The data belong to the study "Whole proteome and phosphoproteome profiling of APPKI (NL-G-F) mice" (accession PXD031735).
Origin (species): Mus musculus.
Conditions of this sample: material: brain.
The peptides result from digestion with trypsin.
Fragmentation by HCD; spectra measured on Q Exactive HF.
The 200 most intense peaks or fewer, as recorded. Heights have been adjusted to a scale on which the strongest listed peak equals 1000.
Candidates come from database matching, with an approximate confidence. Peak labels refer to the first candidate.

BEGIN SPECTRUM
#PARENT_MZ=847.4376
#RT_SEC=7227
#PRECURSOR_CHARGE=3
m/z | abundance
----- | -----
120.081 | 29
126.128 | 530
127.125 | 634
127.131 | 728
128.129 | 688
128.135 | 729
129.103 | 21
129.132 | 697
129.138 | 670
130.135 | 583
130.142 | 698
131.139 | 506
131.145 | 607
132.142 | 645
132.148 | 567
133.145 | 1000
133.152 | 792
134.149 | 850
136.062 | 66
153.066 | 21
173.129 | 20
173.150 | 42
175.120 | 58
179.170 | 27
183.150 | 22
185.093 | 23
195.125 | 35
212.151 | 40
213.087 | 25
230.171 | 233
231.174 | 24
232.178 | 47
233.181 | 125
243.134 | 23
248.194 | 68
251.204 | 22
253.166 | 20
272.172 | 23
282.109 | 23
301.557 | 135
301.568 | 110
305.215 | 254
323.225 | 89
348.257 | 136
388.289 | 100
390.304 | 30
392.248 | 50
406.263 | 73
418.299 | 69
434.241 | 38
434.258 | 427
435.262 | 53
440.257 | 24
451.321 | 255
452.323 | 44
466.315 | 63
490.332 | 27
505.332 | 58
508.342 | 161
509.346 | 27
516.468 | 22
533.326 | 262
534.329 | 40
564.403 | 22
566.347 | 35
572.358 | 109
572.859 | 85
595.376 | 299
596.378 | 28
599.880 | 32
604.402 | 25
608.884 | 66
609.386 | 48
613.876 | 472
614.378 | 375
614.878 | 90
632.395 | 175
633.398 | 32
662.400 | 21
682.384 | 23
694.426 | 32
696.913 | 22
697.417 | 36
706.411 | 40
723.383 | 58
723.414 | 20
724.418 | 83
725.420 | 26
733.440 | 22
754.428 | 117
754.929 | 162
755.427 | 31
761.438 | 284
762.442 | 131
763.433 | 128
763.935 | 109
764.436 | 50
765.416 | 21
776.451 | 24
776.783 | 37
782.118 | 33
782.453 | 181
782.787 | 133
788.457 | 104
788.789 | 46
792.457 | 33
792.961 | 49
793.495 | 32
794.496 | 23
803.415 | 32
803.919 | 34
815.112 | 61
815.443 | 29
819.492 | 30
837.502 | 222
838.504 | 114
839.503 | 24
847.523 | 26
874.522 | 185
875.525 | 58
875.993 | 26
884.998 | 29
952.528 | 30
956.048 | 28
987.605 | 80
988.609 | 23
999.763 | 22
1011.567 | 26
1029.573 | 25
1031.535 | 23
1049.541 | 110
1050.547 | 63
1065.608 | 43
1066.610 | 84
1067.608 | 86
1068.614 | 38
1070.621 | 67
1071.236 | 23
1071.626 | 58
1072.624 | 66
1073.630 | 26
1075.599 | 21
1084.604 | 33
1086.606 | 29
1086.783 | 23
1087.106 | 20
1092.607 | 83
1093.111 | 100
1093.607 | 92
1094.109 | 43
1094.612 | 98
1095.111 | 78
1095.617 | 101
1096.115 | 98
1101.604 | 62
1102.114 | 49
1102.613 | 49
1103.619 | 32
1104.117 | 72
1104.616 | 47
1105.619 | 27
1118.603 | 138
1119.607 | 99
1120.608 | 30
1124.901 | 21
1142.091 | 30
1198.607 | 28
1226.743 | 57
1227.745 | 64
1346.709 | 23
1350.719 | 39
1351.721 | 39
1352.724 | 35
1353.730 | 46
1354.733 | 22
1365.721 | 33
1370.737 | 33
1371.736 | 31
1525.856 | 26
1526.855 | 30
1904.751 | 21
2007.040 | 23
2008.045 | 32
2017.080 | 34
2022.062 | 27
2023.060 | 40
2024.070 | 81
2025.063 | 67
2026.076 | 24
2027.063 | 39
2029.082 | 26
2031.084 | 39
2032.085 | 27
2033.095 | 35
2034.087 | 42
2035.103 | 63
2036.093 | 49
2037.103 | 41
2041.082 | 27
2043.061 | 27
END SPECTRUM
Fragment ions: 126.128: reporter ion | 127.125: reporter ion | 127.131: reporter ion | 128.129: reporter ion | 128.135: reporter ion | 129.132: reporter ion | 129.138: reporter ion | 130.135: reporter ion | 130.142: reporter ion | 131.139: reporter ion | 131.145: reporter ion | 132.142: reporter ion | 132.148: reporter ion | 133.145: reporter ion | 133.152: reporter ion | 134.149: reporter ion | 243.134: internal-EL | 305.215: whole tag | 406.263: a1 | 434.258: b1 | 435.262: b1 13C | 451.321: y1 | 452.323: y1 13C | 490.332: y2-18 | 505.332: a2 | 508.342: y2 | 509.346: y2 13C | 533.326: b2 | 534.329: b2 13C | 572.358: b7(2+) | 572.859: b7(2+) 13C | 595.376: y3 | 596.378: y3 13C | 604.402: a3 | 613.876: b8-98(2+) | 614.378: b8-98(2+) 13C | 614.878: b8-98(2+) 13C2 | 632.395: b3 | 633.398: b3 13C | 662.400: b9-98(2+) | 706.411: y4-18 | 724.418: y4 | 725.420: y4 13C | 733.440: a4 | 761.438: b4 | 762.442: b4 13C | 803.415: b11-98(2+) | 803.919: b11-98(2+) 13C | 819.492: y5-18 | 837.502: y5 | 838.504: y5 13C | 839.503: y5 13C2 | 874.522: b5 | 875.525: b5 13C | 952.528: y6 | 987.605: b6 | 988.609: b6 13C | 1118.603: y8-98 | 1119.607: y8-98 13C | 1120.608: y8-98 13C2 | 1226.743: b8-98 | 1227.745: b8-98 13C
Interpretation: (+304.21)-EVVELLRT(+79.97)PS(+79.97)DLESGK(+304.21) (prob. 99%)
PTMs: a TMTpro tag on the N-terminus, phosphorylation on T8, phosphorylation on S10 and a TMTpro tag on K16 | Formula: C92[13C]14H182N22[15N]4O40P2 | Monoisotopic mass: 2539.2833 Da | Precursor mass error: +3.0 ppm | Share of listed intensity explained: 70% | Protein: Transmembrane protein 215 (Tmem215, A7E1Z1) | Organism: Mus musculus | Stretches of unproven order: T8-S10